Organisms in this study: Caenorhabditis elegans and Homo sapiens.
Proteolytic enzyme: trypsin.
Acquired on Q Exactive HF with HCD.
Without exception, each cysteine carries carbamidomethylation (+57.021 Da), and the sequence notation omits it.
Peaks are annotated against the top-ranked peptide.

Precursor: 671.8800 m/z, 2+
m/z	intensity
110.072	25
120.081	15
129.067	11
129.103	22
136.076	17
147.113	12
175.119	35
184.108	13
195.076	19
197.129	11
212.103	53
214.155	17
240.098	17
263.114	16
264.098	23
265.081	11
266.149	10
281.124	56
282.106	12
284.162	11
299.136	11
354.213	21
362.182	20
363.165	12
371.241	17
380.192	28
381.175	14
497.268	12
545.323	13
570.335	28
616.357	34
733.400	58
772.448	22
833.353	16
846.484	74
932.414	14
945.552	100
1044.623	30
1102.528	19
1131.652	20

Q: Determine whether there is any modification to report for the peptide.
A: No, none to report.

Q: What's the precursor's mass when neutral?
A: 1341.745 Da, which is the difference m/z − 1.00728 multiplied by 2.

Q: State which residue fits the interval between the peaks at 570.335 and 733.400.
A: They sit 163.065 apart, and that matches tyrosine (Y) (residue mass 163.063).

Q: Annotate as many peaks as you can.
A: y1 +R at 175.119; y3 +PV at 371.241; y5 +AQ at 570.335; y6 +Y at 733.400; y7 +I at 846.484; y8 +V at 945.552; y9 +V at 1044.623; y10 +S at 1131.652; b2 +NP at 212.103; b3 +S at 299.136; b5 +VV at 497.268; y3-NH3 at 354.213; b2-NH3 at 195.076; b3-H2O at 281.124; b3-NH3 at 282.106; b4-H2O at 380.192; b4-NH3 at 381.175; a2 at 184.108; int PV at 197.129; int PSV-H2O at 266.149; int PSV at 284.162; int YAQ at 363.165; imm Y at 136.076

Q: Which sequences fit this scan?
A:
  NPSVVIYAQPVR - near certain, 99%